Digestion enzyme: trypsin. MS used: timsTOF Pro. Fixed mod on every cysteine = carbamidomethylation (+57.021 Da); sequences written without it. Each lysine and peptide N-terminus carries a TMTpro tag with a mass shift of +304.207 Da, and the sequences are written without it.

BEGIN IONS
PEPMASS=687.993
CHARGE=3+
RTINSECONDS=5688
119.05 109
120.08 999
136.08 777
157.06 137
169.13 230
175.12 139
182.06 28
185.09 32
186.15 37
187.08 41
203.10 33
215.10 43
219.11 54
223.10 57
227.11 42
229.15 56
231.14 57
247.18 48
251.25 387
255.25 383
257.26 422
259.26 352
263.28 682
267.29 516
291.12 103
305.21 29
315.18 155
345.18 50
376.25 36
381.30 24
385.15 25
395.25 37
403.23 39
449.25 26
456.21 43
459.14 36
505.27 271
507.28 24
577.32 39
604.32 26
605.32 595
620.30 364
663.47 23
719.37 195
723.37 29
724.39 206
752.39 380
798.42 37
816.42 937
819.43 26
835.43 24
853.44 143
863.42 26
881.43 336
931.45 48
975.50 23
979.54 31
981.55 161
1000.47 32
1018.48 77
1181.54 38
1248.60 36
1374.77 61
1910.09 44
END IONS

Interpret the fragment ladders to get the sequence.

The precursor at m/z 687.993 with charge 3+ has a neutral mass of 2060.957 Da.

The y series is read from the C-terminus and starts from water plus a proton (19.018):
y1 175.12: +156.10 = R
y? 505.27: +330.15 = a gap that this step does not resolve
y? 620.30: +115.03 = D
y? 719.37: +99.07 = V
y? 816.42: +97.05 = P
y? 931.45: +115.03 = D
y? 1018.48: +87.03 = S
y? 1181.54: +163.06 = Y
Beyond the last y ion, up to the whole peptide (MH+): 880.42 = a gap that this step does not resolve

b-ion ladder, read starting at the N-terminus, from a single proton (1.007):
b1 376.25: +375.24 = A with the terminal +304.21
b3 605.32: +229.07 = maybe D + N; order not shown
b4 752.39: +147.07 = F
b5 881.43: +129.04 = E

From these steps alone: A[gap 229.07]FEYSDPVD[gap 330.15]R.

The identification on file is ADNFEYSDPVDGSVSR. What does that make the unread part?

229.07: DN, 229.070 by calculation
330.15: GSVS, 330.154 by calculation
Total: 2060.961 Da calculated, 2060.957 Da from the precursor.

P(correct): 0.99
Fragment assignments: [(175.12, "y1 +R"), (505.27, "y5"), (620.30, "y6 +D"), (719.37, "y7 +V"), (816.42, "y8 +P"), (931.45, "y9 +D"), (1018.48, "y10 +S"), (1181.54, "y11 +Y"), (376.25, "b1 +A"), (605.32, "b3 +DN"), (752.39, "b4 +F"), (881.43, "b5 +E"), (798.42, "y8-H2O"), (1000.47, "y10-H2O"), (863.42, "b5-H2O"), (577.32, "a3"), (724.39, "a4"), (853.44, "a5"), (456.21, "int PVDGS"), (120.08, "imm F"), (136.08, "imm Y"), (305.21, "whole tag")]